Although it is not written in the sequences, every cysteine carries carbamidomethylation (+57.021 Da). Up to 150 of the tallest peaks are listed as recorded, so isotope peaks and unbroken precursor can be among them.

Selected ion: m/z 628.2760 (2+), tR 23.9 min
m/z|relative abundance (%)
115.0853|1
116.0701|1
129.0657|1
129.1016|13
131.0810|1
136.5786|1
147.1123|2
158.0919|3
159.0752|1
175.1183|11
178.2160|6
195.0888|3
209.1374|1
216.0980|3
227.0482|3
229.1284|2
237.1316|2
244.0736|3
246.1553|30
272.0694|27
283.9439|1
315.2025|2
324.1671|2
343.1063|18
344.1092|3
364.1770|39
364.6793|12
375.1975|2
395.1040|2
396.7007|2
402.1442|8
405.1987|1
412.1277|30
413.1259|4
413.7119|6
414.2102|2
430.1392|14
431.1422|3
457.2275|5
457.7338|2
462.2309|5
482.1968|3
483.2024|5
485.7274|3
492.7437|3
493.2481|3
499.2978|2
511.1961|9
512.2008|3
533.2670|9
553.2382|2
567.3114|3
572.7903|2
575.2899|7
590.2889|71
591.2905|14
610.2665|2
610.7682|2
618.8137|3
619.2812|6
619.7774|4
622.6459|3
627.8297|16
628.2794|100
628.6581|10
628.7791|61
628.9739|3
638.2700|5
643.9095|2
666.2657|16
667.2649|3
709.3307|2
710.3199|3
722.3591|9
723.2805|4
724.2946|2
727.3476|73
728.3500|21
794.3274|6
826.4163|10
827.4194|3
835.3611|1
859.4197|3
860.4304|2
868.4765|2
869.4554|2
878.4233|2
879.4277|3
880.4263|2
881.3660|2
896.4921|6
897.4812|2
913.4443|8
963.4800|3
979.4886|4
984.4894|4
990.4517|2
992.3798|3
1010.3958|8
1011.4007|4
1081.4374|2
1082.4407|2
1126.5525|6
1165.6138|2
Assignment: CQ[Ammonia-loss]ASVHGASEAR, 90%
PTMs: ammonia loss on Q2
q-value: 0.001
From protein: Protein O-linked-mannose beta-1,4-N-acetylglucosaminyltransferase 2 (POMGNT2, Q8NAT1)
Stretches of unproven order: C1-Q2
Explained peaks: y1 175.1183; y2 246.1553; y3 375.1975; y4 462.2309; y5 533.2670; y6 590.2889; y7 727.3476; y7^2 364.1770; y8 826.4163; y8^2 413.7119; y9 913.4443; y9^2 457.2275; y10 984.4894; y10^2 492.7437; b2 272.0694; b3 343.1063; b4 430.1392; b6 666.2657; b7 723.2805; b8 794.3274; b9 881.3660; b10 1010.3958; b11 1081.4374; y1-17 158.0919; y2-17 229.1284; y7-18 709.3307; y7-17 710.3199; y8-17^2 405.1987; b4-18 412.1277; b5-18 511.1961; b10-18 992.3798; a2 244.0736; a4 402.1442; a6 638.2700; p^2 628.2794; int GA 129.0657; int AS-28 131.0810; int AS 159.0752; int HG 195.0888; int GAS 216.0980; int SVH 324.1671; b3 M+1 344.1092; y7^2 M+1 364.6793; y8^2 M+1 414.2102; b4 M+1 431.1422; y9^2 M+1 457.7338; y10^2 M+1 493.2481; b5-18 M+1 512.2008; y6 M+1 591.2905; p^2 M+1 628.7791; b6 M+1 667.2649; y7 M+1 728.3500; y8 M+1 827.4194; b10 M+1 1011.4007; b11 M+1 1082.4407

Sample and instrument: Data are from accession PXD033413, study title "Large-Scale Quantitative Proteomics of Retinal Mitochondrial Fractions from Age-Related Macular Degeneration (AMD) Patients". Sample from Homo sapiens. Experimental condition: material: retinal pigment epithelium, organelle-enriched fraction; clinical group: early AMD (Minnesota Grading System stage 2). The digest was prepared with trypsin. Run on Orbitrap Fusion Lumos.